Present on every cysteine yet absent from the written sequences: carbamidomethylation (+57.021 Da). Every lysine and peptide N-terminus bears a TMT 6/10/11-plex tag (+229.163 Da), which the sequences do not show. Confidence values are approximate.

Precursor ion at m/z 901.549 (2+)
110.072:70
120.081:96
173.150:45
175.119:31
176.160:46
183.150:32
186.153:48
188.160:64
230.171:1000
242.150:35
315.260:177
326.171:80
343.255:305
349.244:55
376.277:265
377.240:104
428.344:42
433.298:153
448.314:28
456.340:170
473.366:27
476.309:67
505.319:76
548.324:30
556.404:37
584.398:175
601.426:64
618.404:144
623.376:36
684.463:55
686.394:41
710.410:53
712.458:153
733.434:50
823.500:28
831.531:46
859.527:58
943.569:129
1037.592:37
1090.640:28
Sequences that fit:
1) LLQQFPLDLEK - 0.99
PTMs: only the fixed ones | Elemental formula: C79[13C]8H142N16[15N]2O22 | Explained intensity: 75% | Bonds covered: 9 of 10 | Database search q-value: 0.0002 | From protein: Dystrophin (Dmd, P11531) | Protein's organism: Mus musculus | Order not fixed by the main ion series: P6-L7
Fragment ions:
120.081	immonium F
230.171	cleaved tag
242.150	internal-LQ
315.260	a1
326.171	internal-PLD
343.255	b1
376.277	y1
428.344	a2
456.340	b2
505.319	y2
556.404	a3
584.398	b3
618.404	y3
684.463	a4
712.458	b4
733.434	y4
831.531	a5
859.527	b5
943.569	y6
1090.640	y7

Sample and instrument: The sample is from Mus musculus. Experimental condition: material: skeletal muscle. The proteins had been digested by trypsin. Instrument | Q Exactive HF.